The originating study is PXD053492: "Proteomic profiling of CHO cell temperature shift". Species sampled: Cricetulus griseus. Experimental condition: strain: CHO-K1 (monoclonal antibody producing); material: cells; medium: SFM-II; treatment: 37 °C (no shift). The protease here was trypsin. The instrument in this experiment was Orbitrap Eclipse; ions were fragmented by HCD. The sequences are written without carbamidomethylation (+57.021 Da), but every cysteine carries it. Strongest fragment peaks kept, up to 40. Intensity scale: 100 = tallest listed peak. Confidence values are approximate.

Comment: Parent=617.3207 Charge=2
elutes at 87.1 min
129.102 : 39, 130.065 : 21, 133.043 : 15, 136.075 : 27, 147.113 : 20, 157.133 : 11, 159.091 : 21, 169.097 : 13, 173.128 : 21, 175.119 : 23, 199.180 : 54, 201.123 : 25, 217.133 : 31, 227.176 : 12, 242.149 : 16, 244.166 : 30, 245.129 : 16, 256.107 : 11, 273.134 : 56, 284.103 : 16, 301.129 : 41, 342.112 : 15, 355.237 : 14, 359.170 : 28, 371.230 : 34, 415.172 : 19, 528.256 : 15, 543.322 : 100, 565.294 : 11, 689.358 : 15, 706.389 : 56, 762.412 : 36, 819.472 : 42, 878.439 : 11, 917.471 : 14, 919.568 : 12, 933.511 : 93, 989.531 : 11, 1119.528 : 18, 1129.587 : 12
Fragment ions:
immonium Y 136.075
immonium W 159.091
int(PA) 169.097
int(SL-CO) 173.128
y1 175.119
int(SL) 201.123
a2 273.134
b2-NH3 284.103
b2 301.129
b3 415.172
b4 528.256
y5 543.322
y6-NH3 689.358
y6 706.389
y7 819.472
y8 933.511
Proposed sequence: NWNLYPASLR
How sure: near certain
Modified residues: none
Molecular formula: C57H84N16O15
Share of listed intensity explained: 54%
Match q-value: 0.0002
Precursor neutral mass: 1232.627 Da
Order not fixed by the main ion series: N1-W2, P6-L9